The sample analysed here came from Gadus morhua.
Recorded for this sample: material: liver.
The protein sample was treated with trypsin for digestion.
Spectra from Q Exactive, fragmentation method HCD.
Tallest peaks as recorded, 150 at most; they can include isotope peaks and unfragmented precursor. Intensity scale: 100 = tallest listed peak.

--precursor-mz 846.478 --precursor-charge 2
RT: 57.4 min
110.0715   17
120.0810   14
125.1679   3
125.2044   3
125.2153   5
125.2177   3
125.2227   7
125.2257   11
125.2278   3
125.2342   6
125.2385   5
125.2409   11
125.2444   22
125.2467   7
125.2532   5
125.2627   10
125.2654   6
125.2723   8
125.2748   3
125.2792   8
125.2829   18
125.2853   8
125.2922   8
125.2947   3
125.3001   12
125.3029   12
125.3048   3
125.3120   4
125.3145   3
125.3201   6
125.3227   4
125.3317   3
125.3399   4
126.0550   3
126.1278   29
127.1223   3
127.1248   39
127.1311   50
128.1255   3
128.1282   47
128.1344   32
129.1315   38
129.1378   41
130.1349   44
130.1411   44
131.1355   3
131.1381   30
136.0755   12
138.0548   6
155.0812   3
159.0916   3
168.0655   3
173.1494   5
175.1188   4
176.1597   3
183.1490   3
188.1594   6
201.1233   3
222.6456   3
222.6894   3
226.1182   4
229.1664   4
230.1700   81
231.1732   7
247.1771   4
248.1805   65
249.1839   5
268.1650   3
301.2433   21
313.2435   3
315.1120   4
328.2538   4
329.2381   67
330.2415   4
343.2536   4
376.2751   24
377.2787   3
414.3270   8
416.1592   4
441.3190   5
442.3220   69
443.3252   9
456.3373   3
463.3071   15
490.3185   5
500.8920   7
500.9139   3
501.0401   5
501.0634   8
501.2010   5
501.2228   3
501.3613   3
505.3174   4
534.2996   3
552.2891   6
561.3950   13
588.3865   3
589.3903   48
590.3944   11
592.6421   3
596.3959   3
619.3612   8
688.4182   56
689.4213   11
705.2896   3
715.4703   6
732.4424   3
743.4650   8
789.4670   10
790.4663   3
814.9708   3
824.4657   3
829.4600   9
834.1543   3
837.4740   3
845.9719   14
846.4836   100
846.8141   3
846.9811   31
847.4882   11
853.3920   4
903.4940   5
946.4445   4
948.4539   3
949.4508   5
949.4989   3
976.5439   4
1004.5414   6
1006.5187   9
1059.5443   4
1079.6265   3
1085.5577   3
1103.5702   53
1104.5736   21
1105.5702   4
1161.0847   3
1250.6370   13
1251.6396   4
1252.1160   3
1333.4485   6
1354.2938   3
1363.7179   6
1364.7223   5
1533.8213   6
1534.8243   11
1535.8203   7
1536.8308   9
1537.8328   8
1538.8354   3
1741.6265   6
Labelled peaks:
  846.4836 precursor^2+
  230.1700 whole tag
  442.3220 b2
  329.2381 b1
  688.4182 y4
  1103.5702 y8
  127.1311 reporter
  589.3903 b3
  128.1282 reporter
  130.1411 reporter
  130.1349 reporter
  129.1378 reporter
  127.1248 reporter
  129.1315 reporter
  128.1344 reporter
  846.9811 precursor^2+ isotope
  131.1381 reporter
  126.1278 reporter
  376.2751 y1
  301.2433 a1
  1104.5736 y8 isotope
  463.3071 y2
  120.0810 F immonium
  1250.6370 y9
  561.3950 a3
  847.4882 precursor^2+ 2nd isotope
  689.4213 y4 isotope
  590.3944 b3 isotope
  789.4670 y5
  1006.5187 y7
  443.3252 b2 isotope
  414.3270 a2
  743.4650 b5
  231.1732 whole tag isotope
  1363.7179 y10
  1004.5414 b7
  715.4703 a5
  552.2891 y8^2+
  1364.7223 y10 isotope
  903.4940 b6
  330.2415 b1 isotope
  315.1120 int PGC[Carbamidomethyl]
  226.1182 int PQ
  976.5439 a7
  1251.6396 y9 isotope
  1105.5702 y8 2nd isotope
  416.1592 int PGC[Carbamidomethyl]T
  790.4663 y5 isotope
  377.2787 y1 isotope
  949.4989 y6
  128.1255 reporter
  155.0812 int PG
  837.4740 precursor-18^2+
  127.1223 reporter
  131.1355 reporter
  1085.5577 y8-18
Top candidate: [TMT6plex]-VLFPGC[Carbamidomethyl]TPQSK[TMT6plex] [secure, 99%]
PTMs: a TMT 6/10/11-plex tag on the N-terminus, carbamidomethylation on C6 and a TMT 6/10/11-plex tag on K11
Chemical formula: C71[13C]8H128N16[15N]2O20S
Calculated monoisotopic mass: 1690.9482 Da
Matched intensity: 67%
Cleavages seen: 9 of 10